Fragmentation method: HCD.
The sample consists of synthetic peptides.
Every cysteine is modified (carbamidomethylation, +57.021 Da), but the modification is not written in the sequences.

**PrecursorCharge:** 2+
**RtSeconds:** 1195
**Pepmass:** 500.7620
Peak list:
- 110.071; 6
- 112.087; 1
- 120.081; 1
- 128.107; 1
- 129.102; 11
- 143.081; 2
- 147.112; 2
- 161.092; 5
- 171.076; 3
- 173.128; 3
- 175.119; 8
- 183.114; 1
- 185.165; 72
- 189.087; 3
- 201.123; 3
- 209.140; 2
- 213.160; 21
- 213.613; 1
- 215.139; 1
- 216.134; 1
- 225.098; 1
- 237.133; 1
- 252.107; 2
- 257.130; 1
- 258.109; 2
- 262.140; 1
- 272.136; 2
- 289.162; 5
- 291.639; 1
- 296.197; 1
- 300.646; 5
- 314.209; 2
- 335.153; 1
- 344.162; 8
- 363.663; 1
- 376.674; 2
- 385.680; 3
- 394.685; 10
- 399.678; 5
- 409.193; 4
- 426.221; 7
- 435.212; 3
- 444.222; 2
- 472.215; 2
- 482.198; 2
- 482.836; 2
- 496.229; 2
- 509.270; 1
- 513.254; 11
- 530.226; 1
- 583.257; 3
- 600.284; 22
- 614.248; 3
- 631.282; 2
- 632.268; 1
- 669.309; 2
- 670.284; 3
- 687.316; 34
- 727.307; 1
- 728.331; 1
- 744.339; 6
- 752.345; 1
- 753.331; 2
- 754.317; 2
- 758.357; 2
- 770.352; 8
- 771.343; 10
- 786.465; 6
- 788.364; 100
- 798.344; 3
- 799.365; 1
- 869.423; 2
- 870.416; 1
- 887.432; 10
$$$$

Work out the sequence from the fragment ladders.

Taking the precursor at m/z 500.7620 with its charge of 2+, we get a neutral mass of 999.509 Da.

y ions: C-terminus first, starting mass water plus a proton (19.018):
y1 175.119: +156.101 = R
y2 289.162: +114.043 = N
y3 426.221: +137.059 = H
y4 513.254: +87.033 = S
y5 600.284: +87.030 = S
y6 687.316: +87.032 = S
y7 788.364: +101.048 = T
y8 887.432: +99.068 = V
Taking the last y ion from MH+ leaves 113.08 = L/I

Reading from the N-terminal end, the b series starts at a proton (1.007):
b2 213.160: +212.153 = possibly L/I + V
b3 314.209: +101.049 = T

Sequence matched: LVTSSSHNR (theoretical mass 999.510 Da). The steps do not tell L from I, so the letters chosen there are not shown by the ladders.

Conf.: secure, 99%
Assignments:
ion	m/z
y7	788.36
a2	185.17
y6	687.32
y5	600.28
b2	213.16
y4	513.25
y7-NH3	771.34
y8	887.43
y7++	394.69
y6++	344.16
y1	175.12
y7-H2O	770.35
y3	426.22
H immonium	110.07
y2	289.16
int TS-CO	161.09
y5++	300.65
y3-NH3	409.19
int VT	201.12
y7-H2O++	385.68
int TS	189.09
y8-H2O++	435.21
y6-NH3	670.28
int VT-CO	173.13
int TS-H2O	171.08
y5-NH3	583.26
y8++	444.22
y6-H2O	669.31
y4-NH3	496.23
y8-H2O	869.42
y2-NH3	272.14
b3	314.21
int HN	252.11
y4++	257.13
R-NH3 immonium	112.09
y6-H2O++	335.15
int SH	225.10
y5-H2O++	291.64
b3-H2O	296.20
int VT-H2O	183.11